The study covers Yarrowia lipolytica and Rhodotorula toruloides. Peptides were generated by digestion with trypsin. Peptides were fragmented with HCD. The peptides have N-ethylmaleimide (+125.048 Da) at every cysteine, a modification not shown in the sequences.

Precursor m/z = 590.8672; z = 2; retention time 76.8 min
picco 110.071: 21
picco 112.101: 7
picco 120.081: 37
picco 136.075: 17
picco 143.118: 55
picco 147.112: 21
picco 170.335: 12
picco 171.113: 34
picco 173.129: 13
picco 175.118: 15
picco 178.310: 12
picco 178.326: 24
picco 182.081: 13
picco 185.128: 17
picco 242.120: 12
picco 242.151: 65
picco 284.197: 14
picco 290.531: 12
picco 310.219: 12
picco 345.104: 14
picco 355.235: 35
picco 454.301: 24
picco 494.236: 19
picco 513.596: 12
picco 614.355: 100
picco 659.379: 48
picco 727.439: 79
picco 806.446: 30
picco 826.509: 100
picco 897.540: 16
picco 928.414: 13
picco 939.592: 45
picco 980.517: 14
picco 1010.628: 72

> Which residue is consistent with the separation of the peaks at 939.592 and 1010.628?
The match is alanine (A): gap 71.036, residue mass 71.037.

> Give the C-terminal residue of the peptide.
That is lysine (K).

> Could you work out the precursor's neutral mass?
M = (m/z − 1.00728) × 2 = 1179.720 Da.

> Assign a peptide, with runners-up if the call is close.
#1 AVALVLPELAGK - confident

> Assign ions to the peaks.
147.112: y1, 614.355: y6, 727.439: y7, 826.509: y8, 939.592: y9, 1010.628: y10, 171.113: b2, 242.151: b3, 355.235: b4, 454.301: b5, 143.118: a2, 185.128: AL internal, 284.197: VAL internal

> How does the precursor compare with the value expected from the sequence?
Calculation gives m/z 590.8686, hence an error of -2.4 ppm.

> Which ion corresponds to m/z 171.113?
m/z 171.113 represents b2, namely the first 2 residues (AV), charge 1+.

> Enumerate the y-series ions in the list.
y1, y6, y7, y8, y9 and y10.